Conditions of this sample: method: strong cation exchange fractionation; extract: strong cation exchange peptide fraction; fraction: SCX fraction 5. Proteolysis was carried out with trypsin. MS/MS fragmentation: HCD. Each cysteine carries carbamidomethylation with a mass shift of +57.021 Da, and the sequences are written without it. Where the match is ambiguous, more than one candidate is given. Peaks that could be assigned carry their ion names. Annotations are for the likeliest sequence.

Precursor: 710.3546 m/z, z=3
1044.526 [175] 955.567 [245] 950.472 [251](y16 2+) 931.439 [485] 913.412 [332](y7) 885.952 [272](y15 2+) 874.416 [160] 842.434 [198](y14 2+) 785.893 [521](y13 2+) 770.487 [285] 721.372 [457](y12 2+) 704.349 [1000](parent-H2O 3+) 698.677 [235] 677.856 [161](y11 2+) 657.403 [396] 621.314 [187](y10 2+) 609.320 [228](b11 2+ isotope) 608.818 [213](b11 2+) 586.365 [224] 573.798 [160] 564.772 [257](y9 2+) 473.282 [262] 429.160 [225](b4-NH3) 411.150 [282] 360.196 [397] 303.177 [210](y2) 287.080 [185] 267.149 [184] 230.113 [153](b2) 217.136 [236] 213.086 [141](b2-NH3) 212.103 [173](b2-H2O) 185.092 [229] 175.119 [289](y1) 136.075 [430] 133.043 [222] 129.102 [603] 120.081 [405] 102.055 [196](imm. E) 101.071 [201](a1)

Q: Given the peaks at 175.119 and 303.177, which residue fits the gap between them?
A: The match is glutamine (Q): gap 128.058, residue mass 128.059.

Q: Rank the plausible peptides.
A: QTESLESLLSKSQEHEQR (0.99)

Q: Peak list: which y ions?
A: y1, y2, y7, y9, y10, y11, y12, y13, y14, y15 and y16.

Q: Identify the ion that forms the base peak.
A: m/z 704.349 is parent-H2O 3+: the whole peptide after loss of water.

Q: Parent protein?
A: Cytoskeleton-associated protein 4 (CKAP4, Q07065), residues 430 to 447.

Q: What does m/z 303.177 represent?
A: m/z 303.177: y2, the last 2 residues (QR), charge 1+.